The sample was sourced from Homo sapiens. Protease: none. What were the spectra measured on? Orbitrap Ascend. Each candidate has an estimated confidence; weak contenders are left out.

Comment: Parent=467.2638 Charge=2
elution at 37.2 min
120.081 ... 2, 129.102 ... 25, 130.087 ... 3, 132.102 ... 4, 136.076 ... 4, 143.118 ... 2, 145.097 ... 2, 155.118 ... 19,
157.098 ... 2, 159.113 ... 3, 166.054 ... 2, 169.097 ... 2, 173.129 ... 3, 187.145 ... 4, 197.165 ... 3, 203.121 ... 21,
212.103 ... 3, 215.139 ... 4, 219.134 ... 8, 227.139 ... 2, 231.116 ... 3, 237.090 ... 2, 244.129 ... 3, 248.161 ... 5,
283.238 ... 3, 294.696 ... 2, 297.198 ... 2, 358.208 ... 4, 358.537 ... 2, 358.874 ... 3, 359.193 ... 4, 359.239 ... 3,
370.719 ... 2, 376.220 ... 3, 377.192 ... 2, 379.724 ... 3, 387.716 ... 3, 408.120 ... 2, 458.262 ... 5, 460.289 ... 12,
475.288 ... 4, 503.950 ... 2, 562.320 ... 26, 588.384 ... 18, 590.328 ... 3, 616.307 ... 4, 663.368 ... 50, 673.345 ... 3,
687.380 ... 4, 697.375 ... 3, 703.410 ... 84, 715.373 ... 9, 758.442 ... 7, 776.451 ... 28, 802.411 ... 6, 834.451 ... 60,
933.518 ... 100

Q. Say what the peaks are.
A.
132.10 y1 +L
359.24 y3 +RA
460.29 y4 +T
588.38 y5 +K
294.70 y5^2
703.41 y6 +D
834.45 y7 +M
231.12 b2 +VM
203.12 a2
458.26 p-H2O^2
933.52 p

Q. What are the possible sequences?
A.
1) VMDKTRAL: 99%